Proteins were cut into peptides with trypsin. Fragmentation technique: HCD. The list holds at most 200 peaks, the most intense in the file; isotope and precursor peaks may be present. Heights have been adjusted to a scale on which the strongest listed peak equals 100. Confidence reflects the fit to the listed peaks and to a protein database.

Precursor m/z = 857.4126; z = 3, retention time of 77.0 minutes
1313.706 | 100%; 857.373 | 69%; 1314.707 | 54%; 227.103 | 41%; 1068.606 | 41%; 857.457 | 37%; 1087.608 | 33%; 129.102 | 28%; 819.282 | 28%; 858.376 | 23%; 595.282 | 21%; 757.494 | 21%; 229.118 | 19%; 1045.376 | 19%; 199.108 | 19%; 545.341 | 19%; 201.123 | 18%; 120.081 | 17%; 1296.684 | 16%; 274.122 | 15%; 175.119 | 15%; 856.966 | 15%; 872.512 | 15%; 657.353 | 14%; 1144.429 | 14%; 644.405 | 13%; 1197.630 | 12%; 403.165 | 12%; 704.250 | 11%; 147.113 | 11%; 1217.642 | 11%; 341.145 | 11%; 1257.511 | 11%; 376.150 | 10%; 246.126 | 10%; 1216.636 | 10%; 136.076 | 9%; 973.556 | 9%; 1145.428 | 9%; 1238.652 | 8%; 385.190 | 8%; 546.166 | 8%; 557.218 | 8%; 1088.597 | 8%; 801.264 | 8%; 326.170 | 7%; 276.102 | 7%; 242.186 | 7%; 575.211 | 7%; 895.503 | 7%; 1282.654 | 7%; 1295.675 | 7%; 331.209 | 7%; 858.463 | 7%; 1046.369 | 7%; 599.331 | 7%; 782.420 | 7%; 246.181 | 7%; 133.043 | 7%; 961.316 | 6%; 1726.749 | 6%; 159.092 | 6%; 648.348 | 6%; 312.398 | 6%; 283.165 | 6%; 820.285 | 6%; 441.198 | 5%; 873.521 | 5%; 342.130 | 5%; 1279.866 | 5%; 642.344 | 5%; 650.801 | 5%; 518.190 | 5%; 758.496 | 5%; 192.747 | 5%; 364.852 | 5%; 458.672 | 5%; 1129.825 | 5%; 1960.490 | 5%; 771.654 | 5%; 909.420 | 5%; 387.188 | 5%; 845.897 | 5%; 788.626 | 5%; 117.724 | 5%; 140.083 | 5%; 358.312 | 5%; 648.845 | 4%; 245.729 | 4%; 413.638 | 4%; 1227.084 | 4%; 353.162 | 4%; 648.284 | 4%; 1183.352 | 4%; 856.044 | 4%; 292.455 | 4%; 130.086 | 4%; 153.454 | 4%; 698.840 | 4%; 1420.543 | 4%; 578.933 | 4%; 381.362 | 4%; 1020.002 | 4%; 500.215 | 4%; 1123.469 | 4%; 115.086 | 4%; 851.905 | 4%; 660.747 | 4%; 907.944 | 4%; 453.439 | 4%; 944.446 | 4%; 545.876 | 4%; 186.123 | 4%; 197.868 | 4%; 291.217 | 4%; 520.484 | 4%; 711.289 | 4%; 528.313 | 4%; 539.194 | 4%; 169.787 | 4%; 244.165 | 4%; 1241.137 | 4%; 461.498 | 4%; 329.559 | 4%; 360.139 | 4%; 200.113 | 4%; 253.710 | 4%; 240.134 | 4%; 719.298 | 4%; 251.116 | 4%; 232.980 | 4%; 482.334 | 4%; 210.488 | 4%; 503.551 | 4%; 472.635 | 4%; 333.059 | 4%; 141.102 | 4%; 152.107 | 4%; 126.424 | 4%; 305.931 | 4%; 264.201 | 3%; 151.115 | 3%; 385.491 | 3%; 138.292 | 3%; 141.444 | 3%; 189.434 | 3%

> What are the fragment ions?
133.043  a1
175.119  y1
199.108  internal PE-CO
200.113  internal PE-CO iso1
201.123  internal VT
227.103  internal PE
229.118  internal EV
246.126  a2
274.122  b2
326.170  internal PEV
331.209  y3
341.145  internal PEN
342.130  internal EDP
403.165  b3
441.198  internal DPEV
518.190  b4
528.313  y5-NH3
545.341  y5
557.218  internal PENTD
575.211  b5
644.405  y6
648.348  y12-H2O²⁺
648.845  y12-H2O²⁺ iso1
657.353  y12²⁺
704.250  b6
757.494  y7
758.496  y7 iso1
801.264  b7-H2O
819.282  b7
820.285  b7 iso1
872.512  y8
873.521  y8 iso1
973.556  y9
1045.376  b9
1087.608  y10
1144.429  b10
1145.428  b10 iso1
1216.636  y11
1217.642  y11 iso1
1257.511  b11
1295.675  y12-H2O
1296.684  y12-NH3
1313.706  y12
1314.707  y12 iso1

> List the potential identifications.
* C[Carbamidomethyl]LEDGEDPEVIPENTDLVTLGVR (prob. 0.99)